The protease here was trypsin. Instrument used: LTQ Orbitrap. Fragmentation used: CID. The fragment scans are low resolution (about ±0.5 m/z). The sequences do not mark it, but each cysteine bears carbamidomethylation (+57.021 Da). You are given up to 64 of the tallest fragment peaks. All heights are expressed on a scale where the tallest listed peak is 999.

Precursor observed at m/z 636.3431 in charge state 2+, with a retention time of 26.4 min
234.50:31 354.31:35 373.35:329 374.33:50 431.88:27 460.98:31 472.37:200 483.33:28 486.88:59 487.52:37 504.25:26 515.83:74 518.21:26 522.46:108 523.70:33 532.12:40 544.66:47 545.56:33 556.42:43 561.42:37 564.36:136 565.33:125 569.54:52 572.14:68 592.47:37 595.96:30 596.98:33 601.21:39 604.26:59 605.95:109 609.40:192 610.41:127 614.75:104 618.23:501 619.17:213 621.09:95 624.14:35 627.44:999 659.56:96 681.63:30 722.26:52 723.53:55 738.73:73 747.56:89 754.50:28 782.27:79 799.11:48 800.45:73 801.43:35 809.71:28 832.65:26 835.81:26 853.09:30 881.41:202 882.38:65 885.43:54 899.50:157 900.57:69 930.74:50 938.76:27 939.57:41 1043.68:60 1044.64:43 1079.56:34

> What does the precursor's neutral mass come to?
Evaluating 2 × (m/z − 1.00728) gives 1270.672 Da.

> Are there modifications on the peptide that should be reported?
None.

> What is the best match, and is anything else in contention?
* EVASYLHVPTR - secure, 99%

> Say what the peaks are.
627.44 [precursor-H2O++], 373.35 [y3+], 881.41 [b8-H2O+], 472.37 [y4+], 609.40 [y5+], 899.50 [b8+], 522.46 [y9++], 800.45 [b7+], 900.57 [b8+ M+1], 882.38 [b8-H2O+ M+1], 1043.68 [y9+], 374.33 [y3+ M+1], 1044.64 [y9+ M+1], 592.47 [y5-NH3+], 801.43 [b7+ M+1], 1079.56 [b10-H2O+]

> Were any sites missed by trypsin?
None.

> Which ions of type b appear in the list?
b7 and b8.